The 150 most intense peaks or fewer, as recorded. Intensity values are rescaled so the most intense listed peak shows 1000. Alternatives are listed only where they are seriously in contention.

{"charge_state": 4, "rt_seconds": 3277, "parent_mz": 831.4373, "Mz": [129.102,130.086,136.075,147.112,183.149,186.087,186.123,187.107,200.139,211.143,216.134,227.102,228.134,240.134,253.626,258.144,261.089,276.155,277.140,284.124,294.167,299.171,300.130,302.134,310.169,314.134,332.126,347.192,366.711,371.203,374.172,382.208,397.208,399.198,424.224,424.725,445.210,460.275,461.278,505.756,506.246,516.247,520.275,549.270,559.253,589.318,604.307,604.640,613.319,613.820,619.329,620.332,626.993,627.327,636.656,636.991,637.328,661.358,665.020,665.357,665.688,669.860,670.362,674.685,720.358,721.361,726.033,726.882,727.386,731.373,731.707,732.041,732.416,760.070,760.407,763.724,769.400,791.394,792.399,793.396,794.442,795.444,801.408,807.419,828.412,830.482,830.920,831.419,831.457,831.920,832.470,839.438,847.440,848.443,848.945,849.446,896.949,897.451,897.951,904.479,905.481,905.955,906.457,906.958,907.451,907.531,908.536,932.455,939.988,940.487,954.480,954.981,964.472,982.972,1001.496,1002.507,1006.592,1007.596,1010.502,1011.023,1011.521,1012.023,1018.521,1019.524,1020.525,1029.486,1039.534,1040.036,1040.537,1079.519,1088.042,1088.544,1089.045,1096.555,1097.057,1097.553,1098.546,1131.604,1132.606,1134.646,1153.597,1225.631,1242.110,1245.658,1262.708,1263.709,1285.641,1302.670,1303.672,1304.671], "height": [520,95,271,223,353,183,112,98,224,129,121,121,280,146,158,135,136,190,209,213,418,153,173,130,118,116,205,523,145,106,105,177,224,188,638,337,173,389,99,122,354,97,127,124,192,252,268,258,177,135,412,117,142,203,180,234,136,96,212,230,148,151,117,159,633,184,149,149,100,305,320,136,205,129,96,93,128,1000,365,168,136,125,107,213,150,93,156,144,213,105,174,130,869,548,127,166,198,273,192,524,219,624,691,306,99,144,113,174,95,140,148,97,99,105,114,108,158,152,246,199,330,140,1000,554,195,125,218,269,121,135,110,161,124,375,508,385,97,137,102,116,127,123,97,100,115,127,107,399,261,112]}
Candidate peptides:
- HRPDLIDYSKLNKDDPIGNINLAMEIAEK	99%
Modifications: none
Elemental formula: C145H236N40O47S
Monoisotopic mass: 3321.7027 Da
Error: +5.2 ppm
Protein: Alpha-actinin-2 (ACTN2, P35609)
Residues: 193-221
Neutral mass: 3321.720 Da
Residues whose order the peaks leave open: H1-R2, P3-D4, K13-D15
Matched peaks: 147.11 -> y1 +K | 276.16 -> y2 +E | 347.19 -> y3 +A | 460.28 -> y4 +I | 589.32 -> y5 +E | 720.36 -> y6 +M | 791.39 -> y7 +A | 904.48 -> y8 +L | 1018.52 -> y9 +N | 1131.60 -> y10 +I | 1245.66 -> y11 +N | 1302.67 -> y12 +G | 294.17 -> b2 +HR | 506.25 -> b4 +PD | 253.63 -> b4 2+ | 619.33 -> b5 +L | 310.17 -> b5 2+ | 732.42 -> b6 +I | 366.71 -> b6 2+ | 847.44 -> b7 +D | 424.22 -> b7 2+ | 1010.50 -> b8 +Y | 505.76 -> b8 2+ | 549.27 -> b9 2+ +S | 1225.63 -> b10 +K | 613.32 -> b10 2+ | 669.86 -> b11 2+ +L | 726.88 -> b12 2+ +N | 905.96 -> b15 2+ +KDD | 604.31 -> b15 3+ | 954.48 -> b16 2+ +P | 636.66 -> b16 3+ | 1011.02 -> b17 2+ +I | 1039.53 -> b18 2+ +G | 1096.56 -> b19 2+ +N | 731.37 -> b19 3+ | 129.10 -> y1-H2O | 130.09 -> y1-NH3 | 258.14 -> y2-H2O | 1001.50 -> y9-NH3 | 1285.64 -> y12-NH3 | 277.14 -> b2-NH3 | 187.11 -> b3-H2O 2+ | 1079.52 -> b9-H2O | 839.44 -> b14-H2O 2+ | 896.95 -> b15-H2O 2+ | 1088.04 -> b19-NH3 2+ | 183.15 -> PI-CO internal | 200.14 -> LN-CO internal | 211.14 -> PI internal | 216.13 -> SK internal | 228.13 -> LN internal | 261.09 -> ME internal | 299.17 -> NLA internal | 332.13 -> AME internal | 374.17 -> MEI internal | 382.21 -> PIGN internal | 399.20 -> GNIN internal | 445.21 -> LAME internal | 136.08 -> imm. Y | 424.73 -> b7 2+ 13C | 461.28 -> y4 13C | 604.64 -> b15 3+ 13C | 613.82 -> b10 2+ 13C | 620.33 -> b5 13C | 636.99 -> b16 3+ 13C | 637.33 -> b16 3+ 13C2 | 670.36 -> b11 2+ 13C | 721.36 -> y6 13C | 727.39 -> b12 2+ 13C | 731.71 -> b19 3+ 13C | 732.04 -> b19 3+ 13C2 | 792.40 -> y7 13C | 793.40 -> y7 13C2 | 848.44 -> b7 13C | 849.45 -> b7 13C2 | 897.45 -> b15-H2O 2+ 13C | 897.95 -> b15-H2O 2+ 13C2 | 905.48 -> y8 13C | 906.46 -> b15 2+ 13C | 906.96 -> b15 2+ 13C2 | 954.98 -> b16 2+ 13C | 1002.51 -> y9-NH3 13C | 1011.52 -> b17 2+ 13C | 1012.02 -> b17 2+ 13C2 | 1019.52 -> y9 13C | 1020.53 -> y9 13C2 | 1040.04 -> b18 2+ 13C | 1040.54 -> b18 2+ 13C2 | 1088.54 -> b19-NH3 2+ 13C | 1089.05 -> b19-NH3 2+ 13C2 | 1097.06 -> b19 2+ 13C | 1097.55 -> b19 2+ 13C2 | 1132.61 -> y10 13C | 1303.67 -> y12 13C | 1304.67 -> y12 13C2

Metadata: The sample under study is from Homo sapiens. Conditions of this sample: clinical group: histologically normal; time: fetal; material: heart; extract: basic reversed-phase peptide fractionation; method: basic reversed-phase fractionation, LTQ Orbitrap Elite; fraction: 12. Peptides were produced with trypsin as the protease. Fragmentation technique: HCD.